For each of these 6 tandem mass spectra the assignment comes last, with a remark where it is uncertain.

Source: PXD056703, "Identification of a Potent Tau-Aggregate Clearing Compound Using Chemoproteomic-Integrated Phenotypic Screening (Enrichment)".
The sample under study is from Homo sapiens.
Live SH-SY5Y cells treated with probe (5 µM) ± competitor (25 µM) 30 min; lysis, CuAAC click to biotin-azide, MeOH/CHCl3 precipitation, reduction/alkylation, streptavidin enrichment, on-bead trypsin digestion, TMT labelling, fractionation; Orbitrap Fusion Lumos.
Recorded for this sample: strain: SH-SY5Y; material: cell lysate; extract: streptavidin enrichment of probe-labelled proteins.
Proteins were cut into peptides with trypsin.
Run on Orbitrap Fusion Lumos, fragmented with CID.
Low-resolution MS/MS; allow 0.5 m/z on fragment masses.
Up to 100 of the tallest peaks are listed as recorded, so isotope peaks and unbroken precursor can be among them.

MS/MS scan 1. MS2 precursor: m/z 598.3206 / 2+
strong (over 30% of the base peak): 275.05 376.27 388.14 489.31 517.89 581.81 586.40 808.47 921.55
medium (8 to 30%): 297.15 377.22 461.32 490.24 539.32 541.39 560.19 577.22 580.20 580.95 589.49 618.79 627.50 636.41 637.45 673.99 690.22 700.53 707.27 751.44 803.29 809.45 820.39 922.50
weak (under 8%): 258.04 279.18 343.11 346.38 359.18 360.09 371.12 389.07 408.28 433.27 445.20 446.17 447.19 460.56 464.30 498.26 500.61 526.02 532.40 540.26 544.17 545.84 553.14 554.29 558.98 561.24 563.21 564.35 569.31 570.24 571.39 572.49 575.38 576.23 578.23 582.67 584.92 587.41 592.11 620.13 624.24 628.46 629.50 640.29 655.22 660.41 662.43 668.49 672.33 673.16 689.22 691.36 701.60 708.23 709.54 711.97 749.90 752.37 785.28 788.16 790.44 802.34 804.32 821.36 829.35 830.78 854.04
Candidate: NC(cam)IGDFLK(tmt) [very strong, 99%]
Chemical formula: C50[13C]4H87N12[15N]O15S
Precursor mass error: -0.3 ppm
Protein: Cullin-associated NEDD8-dissociated protein 1 (CAND1, Q86VP6)
Fragment matches: 258.04 is b2-NH3 | 275.05 is b2 | 371.12 is b3-NH3 | 376.27 is y1 | 377.22 is y1 isotope | 388.14 is b3 | 389.07 is b3 isotope | 445.20 is b4 | 461.32 is y6++ | 489.31 is y2 | 490.24 is y2 isotope | 541.39 is y7++ | 560.19 is b5 | 561.24 is b5 isotope | 589.49 is prec-H2O++ | 636.41 is y3 | 637.45 is y3 isotope | 689.22 is b6-H2O | 690.22 is b6-NH3 | 691.36 is b6-NH3 isotope | 707.27 is b6 | 708.23 is b6 isotope | 751.44 is y4 | 752.37 is y4 isotope | 790.44 is y5-H2O | 802.34 is b7-H2O | 803.29 is b7-NH3 | 804.32 is b7-NH3 isotope | 808.47 is y5 | 809.45 is y5 isotope | 820.39 is b7 | 821.36 is b7 isotope | 921.55 is y6 | 922.50 is y6 isotope

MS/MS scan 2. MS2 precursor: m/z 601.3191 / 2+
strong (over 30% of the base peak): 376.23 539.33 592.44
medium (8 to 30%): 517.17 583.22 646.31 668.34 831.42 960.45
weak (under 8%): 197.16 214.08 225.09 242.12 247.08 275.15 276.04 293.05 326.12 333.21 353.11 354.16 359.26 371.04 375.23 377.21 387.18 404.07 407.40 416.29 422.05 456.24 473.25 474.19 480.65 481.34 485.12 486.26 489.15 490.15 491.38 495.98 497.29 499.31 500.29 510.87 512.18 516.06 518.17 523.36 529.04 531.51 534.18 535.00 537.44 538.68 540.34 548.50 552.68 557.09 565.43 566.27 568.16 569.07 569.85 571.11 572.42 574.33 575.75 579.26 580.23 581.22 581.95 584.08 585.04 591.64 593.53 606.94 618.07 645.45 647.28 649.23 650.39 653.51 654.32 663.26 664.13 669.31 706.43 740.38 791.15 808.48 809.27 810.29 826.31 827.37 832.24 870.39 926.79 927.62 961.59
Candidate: QIEYEYK(tmt) [very strong, 99%]
Chemical formula: C53[13C]4H85N10[15N]O17
Precursor mass error: +0.6 ppm
Protein: Lamin-B1 (LMNB1, P20700)
Fragment matches: 214.08 is a2 | 225.09 is b2-NH3 | 242.12 is b2 | 354.16 is b3-NH3 | 371.04 is b3 | 376.23 is y1 | 377.21 is y1 isotope | 416.29 is y4++ | 517.17 is b4-NH3 | 518.17 is b4-NH3 isotope | 534.18 is b4 | 535.00 is b4 isotope | 539.33 is y2 | 540.34 is y2 isotope | 592.44 is prec-H2O++ | 646.31 is b5-NH3 | 647.28 is b5-NH3 isotope | 663.26 is b5 | 664.13 is b5 isotope | 668.34 is y3 | 669.31 is y3 isotope | 809.27 is b6-NH3 | 810.29 is b6-NH3 isotope | 826.31 is b6 | 827.37 is b6 isotope | 831.42 is y4 | 832.24 is y4 isotope | 960.45 is y5 | 961.59 is y5 isotope

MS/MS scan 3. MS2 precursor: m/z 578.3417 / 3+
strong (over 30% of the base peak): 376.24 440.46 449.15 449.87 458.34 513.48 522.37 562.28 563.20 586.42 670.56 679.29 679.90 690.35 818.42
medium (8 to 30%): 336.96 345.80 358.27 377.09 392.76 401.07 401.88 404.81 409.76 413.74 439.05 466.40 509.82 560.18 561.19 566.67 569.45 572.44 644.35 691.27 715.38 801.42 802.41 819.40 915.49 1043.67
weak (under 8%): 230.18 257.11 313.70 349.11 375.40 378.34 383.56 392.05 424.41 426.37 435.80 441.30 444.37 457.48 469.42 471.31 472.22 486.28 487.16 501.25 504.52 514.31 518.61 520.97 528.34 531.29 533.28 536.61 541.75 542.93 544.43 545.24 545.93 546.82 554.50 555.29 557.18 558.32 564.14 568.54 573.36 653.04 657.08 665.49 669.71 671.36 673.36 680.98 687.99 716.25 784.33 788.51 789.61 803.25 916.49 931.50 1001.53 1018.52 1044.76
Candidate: K(tmt)NTAASLQQWK(tmt) [strong, 95%]
Chemical formula: C72[13C]8H131N19[15N]2O21
Precursor mass error: -0.3 ppm
Protein: Survival motor neuron protein (SMN1, Q16637)
Fragment matches: 345.80 is y3++ | 358.27 is b5++ or y1-H2O | 376.24 is y1 | 377.09 is y1 isotope | 392.76 is b6-H2O++ | 409.76 is y4++ | 458.34 is b7++ | 466.40 is y5++ | 509.82 is y6++ | 513.48 is b8-H2O++ | 522.37 is b8++ | 555.29 is b3-H2O | 562.28 is y2 | 563.20 is y2 isotope | 586.42 is b9++ | 644.35 is b4 | 670.56 is b10-H2O++ | 673.36 is y3-NH3 | 679.29 is b10++ | 690.35 is y3 | 691.27 is y3 isotope | 715.38 is b5 | 716.25 is b5 isotope | 801.42 is y4-NH3 | 802.41 is b6 | 803.25 is b6 isotope | 818.42 is y4 | 819.40 is y4 isotope | 915.49 is b7 | 916.49 is b7 isotope | 931.50 is y5 | 1018.52 is y6 | 1043.67 is b8 | 1044.76 is b8 isotope

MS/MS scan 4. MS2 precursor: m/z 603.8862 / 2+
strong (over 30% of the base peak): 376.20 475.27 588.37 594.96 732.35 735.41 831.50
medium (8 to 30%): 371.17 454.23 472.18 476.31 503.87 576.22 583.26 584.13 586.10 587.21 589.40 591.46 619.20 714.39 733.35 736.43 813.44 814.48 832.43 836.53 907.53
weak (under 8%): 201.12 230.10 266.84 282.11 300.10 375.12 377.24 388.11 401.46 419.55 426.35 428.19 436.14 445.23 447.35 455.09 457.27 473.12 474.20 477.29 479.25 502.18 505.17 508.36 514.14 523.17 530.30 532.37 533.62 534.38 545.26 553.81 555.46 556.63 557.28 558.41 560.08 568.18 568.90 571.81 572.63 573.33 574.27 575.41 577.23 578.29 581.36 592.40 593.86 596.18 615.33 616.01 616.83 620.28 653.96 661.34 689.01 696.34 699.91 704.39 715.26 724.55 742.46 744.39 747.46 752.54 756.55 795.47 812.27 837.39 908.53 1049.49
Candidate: SLVATFIVK(tmt) [very strong, 99%]
Chemical formula: C55[13C]4H100N11[15N]O14
Precursor mass error: -0.7 ppm
Protein: Sister chromatid cohesion protein PDS5 homolog B (PDS5B, Q9NTI5)
Fragment matches: 201.12 is b2 | 282.11 is b3-H2O | 300.10 is b3 | 371.17 is b4 | 376.20 is y1 | 377.24 is y1 isotope | 454.23 is b5-H2O or y6++ | 457.27 is y2-H2O | 472.18 is b5 | 473.12 is b5 isotope | 475.27 is y2 | 476.31 is y2 isotope | 503.87 is y7++ | 588.37 is y3 | 589.40 is y3 isotope | 594.96 is prec-H2O++ | 619.20 is b6 | 620.28 is b6 isotope | 714.39 is b7-H2O | 715.26 is b7-H2O isotope | 732.35 is b7 | 733.35 is b7 isotope | 735.41 is y4 | 736.43 is y4 isotope | 813.44 is b8-H2O | 814.48 is b8-H2O isotope | 831.50 is b8 | 832.43 is b8 isotope | 836.53 is y5 | 837.39 is y5 isotope | 907.53 is y6 | 908.53 is y6 isotope

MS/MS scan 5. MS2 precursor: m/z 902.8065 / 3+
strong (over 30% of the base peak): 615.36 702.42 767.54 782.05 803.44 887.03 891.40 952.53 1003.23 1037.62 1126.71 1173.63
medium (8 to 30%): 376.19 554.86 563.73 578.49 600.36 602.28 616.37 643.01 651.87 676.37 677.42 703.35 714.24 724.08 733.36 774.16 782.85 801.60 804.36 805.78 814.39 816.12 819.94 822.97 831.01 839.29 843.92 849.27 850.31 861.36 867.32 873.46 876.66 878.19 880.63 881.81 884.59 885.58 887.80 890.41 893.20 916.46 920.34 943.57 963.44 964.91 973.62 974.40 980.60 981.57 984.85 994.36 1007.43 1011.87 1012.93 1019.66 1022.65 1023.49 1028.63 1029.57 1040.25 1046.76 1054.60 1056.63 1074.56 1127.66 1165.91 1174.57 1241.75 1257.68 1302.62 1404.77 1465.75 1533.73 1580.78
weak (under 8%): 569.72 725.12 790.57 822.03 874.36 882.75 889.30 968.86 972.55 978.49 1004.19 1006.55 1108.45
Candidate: (tmt)-VSLANSN(deam)GTVEYDPLLTSPETLR [strong, 95%]
Chemical formula: C115[13C]4H193N28[15N]O42
Precursor mass error: +0.5 ppm
Protein: Copper-transporting ATPase 1 (ATP7A, Q04656)
Fragment matches: 600.36 is b4 | 615.36 is y5 | 616.37 is y5 isotope | 643.01 is b11-H2O++ | 651.87 is b11++ | 702.42 is y6 | 703.35 is y6 isotope | 733.36 is b12++ | 767.54 is y13++ | 782.05 is b13-H2O++ | 803.44 is y7 | 804.36 is y7 isotope | 887.03 is b15-H2O++ or y16-H2O++ | 916.46 is b7 or y8 | 952.53 is b16++ | 973.62 is b8 | 1003.23 is b17++ | 1029.57 is y9 | 1037.62 is b18-H2O++ | 1046.76 is b18++ | 1074.56 is b9 | 1126.71 is y10 | 1127.66 is y10 isotope | 1173.63 is b10 | 1174.57 is b10 isotope | 1241.75 is y11 | 1257.68 is b22-H2O++ | 1302.62 is b11 | 1404.77 is y12 | 1465.75 is b12 | 1533.73 is y13 | 1580.78 is b13

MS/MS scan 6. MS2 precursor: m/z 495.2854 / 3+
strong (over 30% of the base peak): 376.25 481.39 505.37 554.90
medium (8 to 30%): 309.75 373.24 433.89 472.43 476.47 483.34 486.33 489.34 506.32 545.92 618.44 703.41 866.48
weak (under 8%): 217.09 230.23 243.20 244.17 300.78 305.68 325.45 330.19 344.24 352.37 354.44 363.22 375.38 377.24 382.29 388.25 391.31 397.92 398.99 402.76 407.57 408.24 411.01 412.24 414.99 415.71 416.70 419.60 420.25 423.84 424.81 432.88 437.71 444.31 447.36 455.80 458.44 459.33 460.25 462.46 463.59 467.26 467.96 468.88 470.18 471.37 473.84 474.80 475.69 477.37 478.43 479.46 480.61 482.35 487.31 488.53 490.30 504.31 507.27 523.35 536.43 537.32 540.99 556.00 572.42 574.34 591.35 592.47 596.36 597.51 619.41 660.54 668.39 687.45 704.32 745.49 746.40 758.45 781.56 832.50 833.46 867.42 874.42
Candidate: K(tmt)TDEYLEK(tmt) [moderate, 80%]
Fragment matches: 309.75 is y3++ | 376.25 is y1 | 377.24 is y1 isotope | 391.31 is y4++ | 433.89 is b5++ | 459.33 is b2 | 481.39 is b6-H2O++ | 489.34 is prec-H2O+++ | 505.37 is y2 | 506.32 is y2 isotope | 545.92 is b7-H2O++ | 554.90 is b7++ | 574.34 is b3 | 618.44 is y3 | 619.41 is y3 isotope | 703.41 is b4 | 704.32 is b4 isotope | 781.56 is y4 | 866.48 is b5 | 867.42 is b5 isotope